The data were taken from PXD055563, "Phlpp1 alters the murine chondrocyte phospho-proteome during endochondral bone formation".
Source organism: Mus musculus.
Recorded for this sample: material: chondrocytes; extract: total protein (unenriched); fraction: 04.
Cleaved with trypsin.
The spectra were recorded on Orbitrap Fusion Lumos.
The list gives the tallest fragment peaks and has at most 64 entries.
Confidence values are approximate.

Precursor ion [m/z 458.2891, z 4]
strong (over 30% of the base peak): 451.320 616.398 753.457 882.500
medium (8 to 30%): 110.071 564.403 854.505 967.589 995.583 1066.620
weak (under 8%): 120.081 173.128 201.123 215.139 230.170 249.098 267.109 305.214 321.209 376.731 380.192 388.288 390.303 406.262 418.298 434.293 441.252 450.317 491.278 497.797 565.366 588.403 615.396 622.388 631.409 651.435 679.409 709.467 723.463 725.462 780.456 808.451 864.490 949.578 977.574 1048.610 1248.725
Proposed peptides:
- (tmtpro)-TPLHEIALSIK(tmtpro) (secure, 99%)
PTMs: a TMTpro tag on the N-terminus and a TMTpro tag on K11 | Precursor mass error: +0.1 ppm | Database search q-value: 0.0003 | Protein match: ATP-dependent RNA helicase A (Dhx9, O70133) | Species: Mus musculus | Observed mass: 1829.127 Da
Assigned peaks:
- H immonium, 110.071
- int. LS-CO, 173.128
- int. LS, 201.123
- int. HE-H2O, 249.098
- int. HE, 267.109
- tag ion, 305.214
- int. LHE, 380.192
- b1, 406.262
- y1-NH3, 434.293
- y1, 451.320
- y2, 564.403
- a3, 588.403
- b3, 616.398
- y3, 651.435
- a4, 725.462
- b4, 753.457
- a5, 854.505
- b5-H2O, 864.490
- b5, 882.500
- a6, 967.589
- b6-H2O, 977.574
- b6, 995.583
- b7-H2O, 1048.610
- b7, 1066.620
- b9-H2O, 1248.725